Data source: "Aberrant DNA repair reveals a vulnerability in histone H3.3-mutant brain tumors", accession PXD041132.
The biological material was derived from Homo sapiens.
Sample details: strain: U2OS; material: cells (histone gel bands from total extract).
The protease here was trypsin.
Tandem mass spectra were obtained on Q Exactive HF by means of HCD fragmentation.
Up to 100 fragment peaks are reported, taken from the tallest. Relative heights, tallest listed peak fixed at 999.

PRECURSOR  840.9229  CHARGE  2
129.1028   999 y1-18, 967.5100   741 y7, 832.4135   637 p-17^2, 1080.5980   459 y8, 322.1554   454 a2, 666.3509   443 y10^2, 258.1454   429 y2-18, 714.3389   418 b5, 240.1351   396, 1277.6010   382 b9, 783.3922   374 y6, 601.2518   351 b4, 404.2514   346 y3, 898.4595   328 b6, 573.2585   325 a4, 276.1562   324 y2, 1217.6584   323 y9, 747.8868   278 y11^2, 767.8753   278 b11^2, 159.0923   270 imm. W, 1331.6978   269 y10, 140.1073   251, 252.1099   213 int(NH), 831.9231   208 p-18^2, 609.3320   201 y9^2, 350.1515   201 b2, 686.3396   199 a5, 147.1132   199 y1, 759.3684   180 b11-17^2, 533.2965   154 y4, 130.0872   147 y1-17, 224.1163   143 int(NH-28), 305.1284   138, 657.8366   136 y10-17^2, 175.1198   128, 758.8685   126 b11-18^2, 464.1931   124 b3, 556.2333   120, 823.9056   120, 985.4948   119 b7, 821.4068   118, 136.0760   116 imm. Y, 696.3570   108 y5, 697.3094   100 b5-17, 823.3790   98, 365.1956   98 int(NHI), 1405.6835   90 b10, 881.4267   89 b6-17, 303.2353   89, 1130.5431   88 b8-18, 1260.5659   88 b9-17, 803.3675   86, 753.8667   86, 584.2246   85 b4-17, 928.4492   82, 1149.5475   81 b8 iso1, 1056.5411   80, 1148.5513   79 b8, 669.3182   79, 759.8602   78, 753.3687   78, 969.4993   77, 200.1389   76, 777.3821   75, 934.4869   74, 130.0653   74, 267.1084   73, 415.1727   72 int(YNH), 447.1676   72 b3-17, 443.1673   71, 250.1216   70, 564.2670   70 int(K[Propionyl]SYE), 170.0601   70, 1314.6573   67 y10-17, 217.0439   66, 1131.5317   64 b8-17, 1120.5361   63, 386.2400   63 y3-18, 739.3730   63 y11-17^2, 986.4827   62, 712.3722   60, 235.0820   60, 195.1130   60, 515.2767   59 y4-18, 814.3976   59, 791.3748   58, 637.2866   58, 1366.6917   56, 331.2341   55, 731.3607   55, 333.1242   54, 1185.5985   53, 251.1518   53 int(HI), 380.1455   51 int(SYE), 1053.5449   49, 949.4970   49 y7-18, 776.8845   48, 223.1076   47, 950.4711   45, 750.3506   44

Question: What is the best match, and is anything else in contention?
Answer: WYNHIK[Propionyl]SYEKEK (confidence 0.90)

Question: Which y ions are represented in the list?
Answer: y1, y2, y3, y4, y5, y6, y7, y8, y9, y10 and y11.

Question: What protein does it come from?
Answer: Elongation factor 1-beta (EEF1B2, P24534), residues 55 to 66.

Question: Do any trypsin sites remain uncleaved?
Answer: 1 found, after K10.